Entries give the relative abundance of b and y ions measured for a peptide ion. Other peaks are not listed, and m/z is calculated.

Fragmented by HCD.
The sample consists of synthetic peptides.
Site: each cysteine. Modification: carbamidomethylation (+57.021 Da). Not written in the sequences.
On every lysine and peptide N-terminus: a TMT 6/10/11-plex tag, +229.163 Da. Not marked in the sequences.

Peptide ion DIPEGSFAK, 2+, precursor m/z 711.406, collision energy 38
345.197	100	b1
376.276	17	y1
447.313	12	y2
458.281	32	b2
482.769	2	y7++
555.334	2	b3
594.381	6	y3
681.413	3	y4
684.377	4	b4
738.435	12	y5
741.398	2	b5
828.430	3	b6
867.477	3	y6
964.530	27	y7
975.498	2	b7
1046.536	2	b8
1077.614	3	y8

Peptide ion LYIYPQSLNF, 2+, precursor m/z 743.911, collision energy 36
166.086	3	y1
280.129	6	y2
343.254	15	b1
506.318	36	b2
619.402	75	b3
705.357	1	y6
782.465	100	b4
879.518	1	b5
1007.576	7	b6
1094.608	5	b7

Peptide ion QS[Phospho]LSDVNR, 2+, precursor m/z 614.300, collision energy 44
175.119	72	y1
289.162	11	y2
358.229	35	b1
388.230	100	y3
503.257	6	y4
590.289	8	y5
638.311	2	b3
703.373	10	y6
840.370	3	b5

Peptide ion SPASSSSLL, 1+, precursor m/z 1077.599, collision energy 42
245.186	2	y2
317.202	100	b1
414.255	6	b2
485.292	27	b3
572.324	23	b4
659.356	11	b5
746.388	10	b6
833.420	5	b7
946.504	1	b8

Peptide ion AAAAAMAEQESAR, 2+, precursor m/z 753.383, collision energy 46
175.119	72	y1
246.156	11	y2
301.207	62	b1
333.188	28	y3
372.244	55	b2
443.282	54	b3
462.231	7	y4
514.319	72	b4
585.356	100	b5
590.289	18	y5
716.396	36	b6
719.332	4	y6
787.433	16	b7
790.369	4	y7
916.476	9	b8
921.409	4	y8
992.447	6	y9
1063.484	5	y10
1134.521	5	y11
1205.558	4	y12